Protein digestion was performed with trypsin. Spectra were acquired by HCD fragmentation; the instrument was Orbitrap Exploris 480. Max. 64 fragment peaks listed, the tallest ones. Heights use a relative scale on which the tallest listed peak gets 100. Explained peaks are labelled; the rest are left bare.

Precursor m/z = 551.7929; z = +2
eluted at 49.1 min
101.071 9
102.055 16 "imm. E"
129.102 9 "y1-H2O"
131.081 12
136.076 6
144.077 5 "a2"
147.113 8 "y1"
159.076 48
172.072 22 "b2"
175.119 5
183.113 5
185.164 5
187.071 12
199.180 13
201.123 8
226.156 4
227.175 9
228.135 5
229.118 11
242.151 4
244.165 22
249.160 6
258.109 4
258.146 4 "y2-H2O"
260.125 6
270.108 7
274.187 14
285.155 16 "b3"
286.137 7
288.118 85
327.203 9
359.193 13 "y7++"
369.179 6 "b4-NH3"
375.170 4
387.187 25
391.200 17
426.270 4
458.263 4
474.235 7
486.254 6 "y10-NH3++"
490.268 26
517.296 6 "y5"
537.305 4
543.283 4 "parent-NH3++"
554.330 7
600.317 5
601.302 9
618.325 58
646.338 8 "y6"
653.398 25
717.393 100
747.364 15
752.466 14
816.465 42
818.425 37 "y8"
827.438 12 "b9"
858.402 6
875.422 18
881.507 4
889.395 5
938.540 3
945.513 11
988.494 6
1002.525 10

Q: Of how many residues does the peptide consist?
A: It has 11 residues.

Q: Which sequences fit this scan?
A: NGLTAEAAVEK [0.99]
Another precursor seems to contribute: TGEVVQVM[+15.9949]PK, charge 2, m/z 552.29; its peaks: 159.08 is b2, 244.17 is y2, 288.12 is b3, 387.19 is b4, 391.20 is y3, 490.27 is y4, 618.33 is y5, 717.39 is y6, 816.47 is y7, 945.51 is y8, 1002.53 is y9